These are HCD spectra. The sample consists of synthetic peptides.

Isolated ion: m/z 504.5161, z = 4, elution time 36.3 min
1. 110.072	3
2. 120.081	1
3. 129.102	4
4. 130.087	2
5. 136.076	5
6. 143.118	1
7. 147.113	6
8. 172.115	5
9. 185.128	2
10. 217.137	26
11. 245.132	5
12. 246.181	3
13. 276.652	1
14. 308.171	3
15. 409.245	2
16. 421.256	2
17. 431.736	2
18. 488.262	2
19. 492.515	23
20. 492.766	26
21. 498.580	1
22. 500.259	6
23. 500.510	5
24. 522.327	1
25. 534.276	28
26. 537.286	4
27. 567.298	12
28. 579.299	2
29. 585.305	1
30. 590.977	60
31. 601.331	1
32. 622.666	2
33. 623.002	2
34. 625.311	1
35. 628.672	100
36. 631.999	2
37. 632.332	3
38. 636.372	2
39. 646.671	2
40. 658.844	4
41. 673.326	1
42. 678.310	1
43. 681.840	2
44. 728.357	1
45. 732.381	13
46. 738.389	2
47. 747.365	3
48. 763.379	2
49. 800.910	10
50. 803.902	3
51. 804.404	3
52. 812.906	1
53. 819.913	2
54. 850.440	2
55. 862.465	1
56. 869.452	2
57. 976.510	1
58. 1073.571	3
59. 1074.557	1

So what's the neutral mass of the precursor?
Neutral mass: 2014.035 Da; formula: (m/z − 1.00728) × 4.

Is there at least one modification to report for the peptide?
Negative.

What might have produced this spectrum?
  MLAVHFDKPGGPENLYVK (0.99)

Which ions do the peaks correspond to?
mz,ion
147.113,y1
246.181,y2
409.245,y3
522.327,y4
636.372,y5
862.465,y7
431.736,y7^2+
976.510,y9
1073.571,y10
537.286,y10^2+
601.331,y11^2+
658.844,y12^2+
732.381,y13^2+
800.910,y14^2+
534.276,y14^3+
850.440,y15^2+
567.298,y15^3+
590.977,y16^3+
628.672,y17^3+
245.132,b2
276.652,b5^2+
747.365,b14^2+
498.580,b14^3+
803.902,b15^2+
129.102,y1-18
130.087,y1-17
217.137,a2
500.259,p-17^4+
185.128,int(LA)
308.171,int(AVH)
421.256,int(LAVH)
110.072,Imm-H
120.081,Imm-F
136.076,Imm-Y
500.510,p-17^4+ 13C
804.404,b15^2+ 13C

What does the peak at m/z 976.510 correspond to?
m/z: 976.510 | Ion: y9 | Description: the last 9 residues (GGPENLYVK), charge 1+

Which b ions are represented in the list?
b2, b5, b14 and b15.

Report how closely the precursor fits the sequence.
Taking 504.5159 as the calculated m/z, the error equals +0.3 ppm.